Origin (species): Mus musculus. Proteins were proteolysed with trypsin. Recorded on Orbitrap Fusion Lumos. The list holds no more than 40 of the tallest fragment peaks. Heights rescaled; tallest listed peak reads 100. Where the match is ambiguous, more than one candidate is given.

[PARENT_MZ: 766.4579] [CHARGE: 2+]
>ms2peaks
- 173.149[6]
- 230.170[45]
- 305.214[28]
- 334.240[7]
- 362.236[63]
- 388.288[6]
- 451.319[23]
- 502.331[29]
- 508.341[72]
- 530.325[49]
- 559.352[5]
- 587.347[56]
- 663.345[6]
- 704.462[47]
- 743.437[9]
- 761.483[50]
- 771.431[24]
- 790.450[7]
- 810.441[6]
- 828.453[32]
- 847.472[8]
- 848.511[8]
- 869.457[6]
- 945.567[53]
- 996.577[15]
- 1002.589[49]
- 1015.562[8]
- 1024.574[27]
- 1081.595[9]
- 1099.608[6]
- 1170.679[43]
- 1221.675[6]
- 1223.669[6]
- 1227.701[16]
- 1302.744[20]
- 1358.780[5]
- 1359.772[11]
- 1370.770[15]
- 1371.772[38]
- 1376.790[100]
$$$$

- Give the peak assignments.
  intact tag = 305.214, a1 = 334.240, b1 = 362.236, y1 = 451.319, a3 = 502.331, y2 = 508.341, b3 = 530.325, a4 = 559.352, b4 = 587.347, y4 = 704.462, a6 = 743.437, y5 = 761.483, b6 = 771.431, b7-H2O = 810.441, b7 = 828.453, y6 = 848.511, y7 = 945.567, a9 = 996.577, y8 = 1002.589, b9 = 1024.574, b10 = 1081.595, y10 = 1170.679

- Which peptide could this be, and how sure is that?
  (tmtpro)-GPAGPSGPVGK(tmtpro)
Probability: 0.99

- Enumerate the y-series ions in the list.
  y1, y2, y4, y5, y6, y7, y8 and y10.

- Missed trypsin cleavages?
  Missed cleavages: none.